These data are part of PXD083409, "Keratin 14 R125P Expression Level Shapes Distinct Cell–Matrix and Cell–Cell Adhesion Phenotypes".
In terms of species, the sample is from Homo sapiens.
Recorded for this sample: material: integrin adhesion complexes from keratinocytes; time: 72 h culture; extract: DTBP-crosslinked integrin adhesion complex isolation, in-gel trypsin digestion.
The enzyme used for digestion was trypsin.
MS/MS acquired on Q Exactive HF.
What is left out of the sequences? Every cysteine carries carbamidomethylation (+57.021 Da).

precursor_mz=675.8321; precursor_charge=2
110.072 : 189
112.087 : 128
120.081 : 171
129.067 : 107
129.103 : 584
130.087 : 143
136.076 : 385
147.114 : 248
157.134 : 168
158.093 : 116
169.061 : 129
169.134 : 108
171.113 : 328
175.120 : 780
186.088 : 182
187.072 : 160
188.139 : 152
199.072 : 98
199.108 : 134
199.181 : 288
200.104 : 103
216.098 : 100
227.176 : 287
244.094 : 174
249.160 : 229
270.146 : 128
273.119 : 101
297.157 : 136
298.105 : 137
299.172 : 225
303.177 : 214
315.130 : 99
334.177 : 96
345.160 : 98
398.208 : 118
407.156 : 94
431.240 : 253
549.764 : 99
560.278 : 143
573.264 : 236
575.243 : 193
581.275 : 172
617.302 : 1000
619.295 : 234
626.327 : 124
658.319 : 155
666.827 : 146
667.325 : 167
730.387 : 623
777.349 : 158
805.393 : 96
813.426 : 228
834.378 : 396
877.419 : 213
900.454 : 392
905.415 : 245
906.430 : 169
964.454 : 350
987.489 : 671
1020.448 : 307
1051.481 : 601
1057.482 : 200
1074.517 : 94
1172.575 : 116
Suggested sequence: LYGANEEGWRR - 90%
Elemental formula: C59H87N19O18; Theoretical neutral mass: 1349.6476 Da; Error: +1.5 ppm; Bond coverage: 7 of 10; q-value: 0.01; Protein: Cathepsin L2 (CTSV, O60911); Location: 39-49; Species: Homo sapiens; Neutral mass: 1349.650 Da; Order not fixed by the main ion series: A4-E7
Annotated peaks:
ion	m/z
y1	175.12
b8	834.38
immonium Y	136.08
b9	1020.45
y10^2	619.30
a2	249.16
y9-NH3	1057.48
precursor-NH3^2	667.33
b7	777.35
precursor-H2O^2	666.83
immonium R-NH3	112.09
y1-NH3	158.09
int(ANE)	315.13
b3	334.18
y9	1074.52
Further peaks fit a co-eluting peptide: LGQSSM[Oxidation]LGEQGAR (2+), giving b2 171.11, b3 299.17, y4 431.24, y6 617.30, y7 730.39, y9 964.45